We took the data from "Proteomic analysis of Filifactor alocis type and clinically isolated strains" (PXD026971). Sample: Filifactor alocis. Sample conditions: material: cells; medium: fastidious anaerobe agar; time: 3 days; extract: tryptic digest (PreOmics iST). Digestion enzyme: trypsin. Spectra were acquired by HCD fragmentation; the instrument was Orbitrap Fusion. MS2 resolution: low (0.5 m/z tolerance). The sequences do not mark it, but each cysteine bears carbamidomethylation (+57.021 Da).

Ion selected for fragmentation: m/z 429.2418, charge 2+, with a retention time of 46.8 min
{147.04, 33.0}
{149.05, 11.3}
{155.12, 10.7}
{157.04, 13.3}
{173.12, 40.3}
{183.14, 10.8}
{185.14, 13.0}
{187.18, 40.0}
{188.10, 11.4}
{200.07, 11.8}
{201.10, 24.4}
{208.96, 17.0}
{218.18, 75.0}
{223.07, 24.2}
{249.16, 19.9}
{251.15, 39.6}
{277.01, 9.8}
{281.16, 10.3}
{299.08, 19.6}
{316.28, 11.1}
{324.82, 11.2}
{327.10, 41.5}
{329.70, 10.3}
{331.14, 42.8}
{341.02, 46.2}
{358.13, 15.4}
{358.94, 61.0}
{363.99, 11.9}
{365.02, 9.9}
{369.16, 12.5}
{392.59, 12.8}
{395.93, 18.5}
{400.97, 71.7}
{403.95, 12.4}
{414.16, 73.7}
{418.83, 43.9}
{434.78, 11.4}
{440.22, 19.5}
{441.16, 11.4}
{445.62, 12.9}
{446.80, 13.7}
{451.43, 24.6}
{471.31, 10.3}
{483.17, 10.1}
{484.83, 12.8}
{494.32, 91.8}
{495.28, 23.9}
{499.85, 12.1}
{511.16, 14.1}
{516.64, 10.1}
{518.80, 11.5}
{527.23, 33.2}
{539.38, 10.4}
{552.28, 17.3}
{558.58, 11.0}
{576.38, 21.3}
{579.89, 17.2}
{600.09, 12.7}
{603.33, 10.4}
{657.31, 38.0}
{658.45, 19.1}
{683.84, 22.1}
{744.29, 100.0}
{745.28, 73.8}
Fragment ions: {"y6": 744.29, "y4": 494.32, "y2": 218.18, "y3": 331.14, "a2": 173.12, "y5": 657.31, "b4": 527.23, "y1": 147.04, "b2": 201.10, "y4 13C": 495.28, "y5 13C": 658.45, "y2-H2O": 200.07, "b2-H2O": 183.14}
Sequence: ISYYLAK
Chance of being right: 99%
Mods: none
Precursor mass error: -0.5 ppm
Matched intensity: 34%
Bonds covered: 6 of 6
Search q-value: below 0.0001
From protein: Trk system potassium uptake protein TrkA (trkA, D6GSY3)
Residues: 239-245
Taxon: Filifactor alocis
Observed mass: 856.469 Da
Stretches of unproven order: none